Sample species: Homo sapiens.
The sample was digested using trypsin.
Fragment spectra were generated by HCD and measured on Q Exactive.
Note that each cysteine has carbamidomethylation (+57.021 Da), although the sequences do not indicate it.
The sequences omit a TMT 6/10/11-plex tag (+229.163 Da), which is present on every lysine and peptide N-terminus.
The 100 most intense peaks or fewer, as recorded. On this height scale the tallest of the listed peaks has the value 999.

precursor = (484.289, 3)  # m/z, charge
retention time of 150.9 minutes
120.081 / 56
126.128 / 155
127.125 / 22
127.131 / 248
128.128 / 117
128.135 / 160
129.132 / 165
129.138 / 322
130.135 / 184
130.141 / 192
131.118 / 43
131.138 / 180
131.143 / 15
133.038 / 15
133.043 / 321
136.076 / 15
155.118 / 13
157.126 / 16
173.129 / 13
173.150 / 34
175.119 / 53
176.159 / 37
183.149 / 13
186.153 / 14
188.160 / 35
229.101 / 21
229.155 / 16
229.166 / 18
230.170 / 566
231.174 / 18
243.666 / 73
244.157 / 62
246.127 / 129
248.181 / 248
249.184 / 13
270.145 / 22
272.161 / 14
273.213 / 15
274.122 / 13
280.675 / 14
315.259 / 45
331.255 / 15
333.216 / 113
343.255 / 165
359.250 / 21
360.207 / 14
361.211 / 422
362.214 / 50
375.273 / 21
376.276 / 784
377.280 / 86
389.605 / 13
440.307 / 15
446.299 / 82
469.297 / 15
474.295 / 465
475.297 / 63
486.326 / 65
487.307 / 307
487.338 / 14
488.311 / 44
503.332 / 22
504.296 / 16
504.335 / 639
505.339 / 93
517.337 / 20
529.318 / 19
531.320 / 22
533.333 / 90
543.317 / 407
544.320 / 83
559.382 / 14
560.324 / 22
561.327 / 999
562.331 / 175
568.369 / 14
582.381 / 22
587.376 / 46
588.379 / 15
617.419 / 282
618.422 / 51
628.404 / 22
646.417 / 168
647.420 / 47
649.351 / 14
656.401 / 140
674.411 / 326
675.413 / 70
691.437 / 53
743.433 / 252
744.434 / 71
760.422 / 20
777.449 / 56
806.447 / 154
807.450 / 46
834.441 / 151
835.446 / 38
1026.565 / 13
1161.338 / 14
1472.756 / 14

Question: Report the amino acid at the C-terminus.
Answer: That is lysine (K).

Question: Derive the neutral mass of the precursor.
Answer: Mass (neutral) 1449.845 Da, computed as (m/z − 1.00728) × 3.

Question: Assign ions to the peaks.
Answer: 376.276 = y1 +K | 504.335 = y2 +Q | 617.419 = y3 +L | 777.449 = y4 +C | 361.211 = b1 +M | 474.295 = b2 +I | 561.327 = b3 +S | 674.411 = b4 +L | 834.441 = b5 +C | 359.250 = y1-NH3 | 486.326 = y2-H2O | 487.307 = y2-NH3 | 244.157 = y2-NH3++ | 760.422 = y4-NH3 | 543.317 = b3-H2O | 656.401 = b4-H2O | 333.216 = a1 | 446.299 = a2 | 533.333 = a3 | 646.417 = a4 | 806.447 = a5 | 246.127 = internal LC-CO | 274.122 = internal LC | 133.043 = imm(C(cam)) | 230.170 = whole tag | 126.128 = reporter | 127.125 = reporter | 127.131 = reporter | 128.128 = reporter | 128.135 = reporter | 129.132 = reporter | 129.138 = reporter | 130.135 = reporter | 130.141 = reporter | 131.138 = reporter | 131.143 = reporter | 231.174 = whole tag M+1 | 362.214 = b1 M+1 | 377.280 = y1 M+1 | 475.297 = b2 M+1 | 488.311 = y2-NH3 M+1 | 505.339 = y2 M+1 | 544.320 = b3-H2O M+1 | 562.331 = b3 M+1 | 618.422 = y3 M+1 | 647.420 = a4 M+1 | 675.413 = b4 M+1 | 807.450 = a5 M+1 | 835.446 = b5 M+1

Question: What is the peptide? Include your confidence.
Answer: MISLCLQK (0.99)

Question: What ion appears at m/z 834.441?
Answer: The identity of the m/z 834.441 peak is b5: the first 5 residues (MISLC), charge 1+.

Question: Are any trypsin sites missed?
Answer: It has none.